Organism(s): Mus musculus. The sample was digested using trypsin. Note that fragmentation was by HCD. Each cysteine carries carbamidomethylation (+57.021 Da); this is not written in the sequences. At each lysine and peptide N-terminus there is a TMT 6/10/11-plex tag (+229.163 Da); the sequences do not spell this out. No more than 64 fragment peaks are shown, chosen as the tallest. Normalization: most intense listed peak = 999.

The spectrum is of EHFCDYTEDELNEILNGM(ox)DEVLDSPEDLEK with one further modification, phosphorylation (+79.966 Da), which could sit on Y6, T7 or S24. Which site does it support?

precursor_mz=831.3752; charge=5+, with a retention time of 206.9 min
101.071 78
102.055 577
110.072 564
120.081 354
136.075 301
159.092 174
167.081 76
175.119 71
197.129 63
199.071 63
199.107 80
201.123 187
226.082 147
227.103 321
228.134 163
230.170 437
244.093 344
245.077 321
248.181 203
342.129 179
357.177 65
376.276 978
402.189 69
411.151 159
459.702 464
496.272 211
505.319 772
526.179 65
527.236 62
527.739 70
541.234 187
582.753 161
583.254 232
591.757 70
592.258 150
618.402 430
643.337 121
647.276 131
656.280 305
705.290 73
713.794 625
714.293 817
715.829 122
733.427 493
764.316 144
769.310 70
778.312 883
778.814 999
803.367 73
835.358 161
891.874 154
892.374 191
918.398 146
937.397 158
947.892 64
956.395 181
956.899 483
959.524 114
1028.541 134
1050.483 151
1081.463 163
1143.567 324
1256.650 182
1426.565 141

S24 is the modified position, so the peptide reads EHFCDYTEDELNEILNGM(ox)DEVLDS(ph)PEDLEK. The site that agrees with b8^2 at 656.280, b9^2 at 713.794 and b10^2 at 778.312 is S24 and not T7. When tested against b8^2 at 656.280, b9^2 at 713.794 and b10^2 at 778.312, the placement at S24 holds and the placement at Y6 does not.

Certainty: firm
Fragment assignments: [(102.055, "Imm-E"), (110.072, "Imm-H"), (120.081, "Imm-F"), (136.075, "Imm-Y"), (199.107, "int. PE-CO"), (226.082, "int. NE-H2O"), (227.103, "int. PE"), (228.134, "int. LN"), (230.170, "intact tag"), (244.093, "int. NE"), (245.077, "int. ED"), (342.129, "int. PED"), (357.177, "int. ELN"), (376.276, "y1"), (402.189, "b4^2"), (459.702, "b5^2"), (496.272, "b2"), (505.319, "y2"), (541.234, "b6^2"), (582.753, "b7-H2O^2"), (583.254, "b7-H2O^2 13C"), (591.757, "b7^2"), (618.402, "y3"), (643.337, "b3"), (647.276, "b8-H2O^2"), (656.280, "b8^2"), (713.794, "b9^2"), (714.293, "b9^2 13C"), (733.427, "y4"), (769.310, "b10-H2O^2"), (778.312, "b10^2"), (778.814, "b10^2 13C"), (803.367, "b4"), (891.874, "b12^2"), (892.374, "b12^2 13C"), (918.398, "b5"), (947.892, "b13-NH3^2"), (956.395, "b13^2"), (959.524, "y6"), (1028.541, "y7-H3PO4"), (1081.463, "b6"), (1143.567, "y8-H3PO4"), (1256.650, "y9-H3PO4"), (1426.565, "b9")]